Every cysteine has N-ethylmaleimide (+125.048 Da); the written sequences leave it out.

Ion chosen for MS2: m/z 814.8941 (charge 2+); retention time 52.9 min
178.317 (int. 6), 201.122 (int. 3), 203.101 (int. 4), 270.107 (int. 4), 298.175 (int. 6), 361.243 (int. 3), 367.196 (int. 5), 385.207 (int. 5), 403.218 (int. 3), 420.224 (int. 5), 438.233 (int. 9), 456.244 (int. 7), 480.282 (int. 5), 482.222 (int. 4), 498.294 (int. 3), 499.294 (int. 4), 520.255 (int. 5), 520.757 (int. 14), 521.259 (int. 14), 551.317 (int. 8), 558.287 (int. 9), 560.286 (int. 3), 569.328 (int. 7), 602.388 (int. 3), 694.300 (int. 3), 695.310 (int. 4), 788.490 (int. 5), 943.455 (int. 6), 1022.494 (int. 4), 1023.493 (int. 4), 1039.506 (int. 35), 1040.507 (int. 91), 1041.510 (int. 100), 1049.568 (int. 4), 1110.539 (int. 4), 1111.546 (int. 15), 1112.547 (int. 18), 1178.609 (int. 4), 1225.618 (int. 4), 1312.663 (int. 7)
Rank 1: GTEYENM[Oxidation]SVLQTLK (prob. 0.90)
Modified residues: oxidation on M7; Elemental formula: C69H113N17O26S; Error: -1.7 ppm; Intensity explained: 5%; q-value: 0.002; Measured neutral mass: 1627.774 Da
Assigned peaks: 270.107 [b3-H2O] | 361.243 [y3] | 602.388 [y5] | 788.490 [y7] | 1049.568 [y9] | 1178.609 [y10]
Apparently also in the isolation window: TTISLAPPSAEPDAAGK (2+), giving 203.101 [b2] | 403.218 [b4] | 558.287 [y6] | 1039.506 [y11] | 1110.539 [y12]

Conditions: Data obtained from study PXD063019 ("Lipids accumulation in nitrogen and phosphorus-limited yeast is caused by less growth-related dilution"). The study's record names Yarrowia lipolytica and Rhodotorula toruloides. Sample conditions: strain: IFO0880; material: cells; method: label-free data-dependent acquisition, Orbitrap Fusion Lumos. Protease used: trypsin. The experiment used HCD for fragmentation.